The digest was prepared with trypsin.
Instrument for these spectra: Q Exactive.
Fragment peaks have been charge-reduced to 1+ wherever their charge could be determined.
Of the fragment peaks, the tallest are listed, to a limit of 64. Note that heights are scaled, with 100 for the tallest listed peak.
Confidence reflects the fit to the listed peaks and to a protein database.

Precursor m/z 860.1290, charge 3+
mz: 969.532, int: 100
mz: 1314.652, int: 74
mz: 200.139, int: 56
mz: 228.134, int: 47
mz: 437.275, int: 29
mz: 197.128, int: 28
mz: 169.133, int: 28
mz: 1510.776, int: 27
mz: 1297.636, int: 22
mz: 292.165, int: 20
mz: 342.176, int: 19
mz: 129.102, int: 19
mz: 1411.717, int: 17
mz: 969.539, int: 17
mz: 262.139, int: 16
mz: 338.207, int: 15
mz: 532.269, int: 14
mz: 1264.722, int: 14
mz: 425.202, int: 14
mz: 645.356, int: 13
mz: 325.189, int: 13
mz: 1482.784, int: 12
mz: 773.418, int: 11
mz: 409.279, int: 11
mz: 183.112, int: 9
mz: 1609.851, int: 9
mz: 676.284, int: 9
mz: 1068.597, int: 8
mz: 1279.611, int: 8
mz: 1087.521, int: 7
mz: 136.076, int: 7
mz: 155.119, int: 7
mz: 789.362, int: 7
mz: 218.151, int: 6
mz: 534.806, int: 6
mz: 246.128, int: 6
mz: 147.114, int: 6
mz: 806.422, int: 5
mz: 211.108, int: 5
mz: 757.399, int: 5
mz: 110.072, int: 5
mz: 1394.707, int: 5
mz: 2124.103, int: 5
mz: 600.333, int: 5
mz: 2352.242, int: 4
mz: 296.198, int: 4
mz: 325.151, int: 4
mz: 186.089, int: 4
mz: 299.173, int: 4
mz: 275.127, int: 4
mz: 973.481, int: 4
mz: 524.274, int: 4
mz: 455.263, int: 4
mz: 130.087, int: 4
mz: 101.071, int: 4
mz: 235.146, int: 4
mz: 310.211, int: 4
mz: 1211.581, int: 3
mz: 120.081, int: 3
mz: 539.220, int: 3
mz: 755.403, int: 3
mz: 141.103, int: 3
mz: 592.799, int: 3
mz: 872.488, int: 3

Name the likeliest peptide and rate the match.
NLNIAIHHGTQDPVVPVQLGQEAK - confident, 99%

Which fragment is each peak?
1314.652 = b12, 200.139 = a2, 228.134 = b2, 197.128 = int. PV, 169.133 = int. PV-28, 1510.776 = b14, 1297.636 = b12-17, 342.176 = b3, 129.102 = y1-18, 1411.717 = b13, 969.539 = y9, 532.269 = y5, 1264.722 = y12, 645.356 = y6, 325.189 = int. PVQ, 1482.784 = a14, 773.418 = y7, 1609.851 = b15, 1068.597 = y10, 218.151 = y2, 534.806 = y10^2, 147.114 = y1, 211.108 = b2-17, 110.072 = H immonium, 1394.707 = b13-17, 2124.103 = y20, 296.198 = int. PVV, 325.151 = b3-17, 186.089 = int. GQ, 299.173 = int. NIA, 275.127 = int. HH, 455.263 = b4, 130.087 = y1-17, 101.071 = Q immonium, 755.403 = y7-18, 872.488 = y8

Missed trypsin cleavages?
No missed sites.